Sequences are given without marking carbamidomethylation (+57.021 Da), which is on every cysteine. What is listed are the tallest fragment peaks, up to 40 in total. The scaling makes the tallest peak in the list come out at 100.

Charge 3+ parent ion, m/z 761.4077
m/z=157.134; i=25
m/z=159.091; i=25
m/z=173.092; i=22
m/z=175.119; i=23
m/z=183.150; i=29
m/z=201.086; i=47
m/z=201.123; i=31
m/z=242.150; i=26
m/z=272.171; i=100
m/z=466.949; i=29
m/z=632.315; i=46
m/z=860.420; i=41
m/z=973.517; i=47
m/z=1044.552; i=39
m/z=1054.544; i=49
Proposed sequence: AEAPIETTLQLAALVESCLPR
Confidence: 45%
Also possible: AEAPIETTLQLAAIVESCLPR (45%)
Neutral mass: 2281.201 Da
What each peak is, taking the likeliest candidate:
  175.119 y1 +R
  272.171 y2 +P
  632.315 y5 +SCL
  860.420 y7 +VE
  973.517 y8 +L
  1044.552 y9 +A
  201.086 b2 +AE
  1054.544 b10
  173.092 a2
  242.150 internal LQ

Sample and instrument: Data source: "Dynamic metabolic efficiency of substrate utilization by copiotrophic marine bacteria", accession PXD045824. Species in the dataset: Alteromonas macleodii and Ruegeria pomeroyi DSS-3. Conditions of this sample: strain: DSS-3; material: cells; medium: acetate. The proteins were cleaved with trypsin. Recorded on Orbitrap Fusion.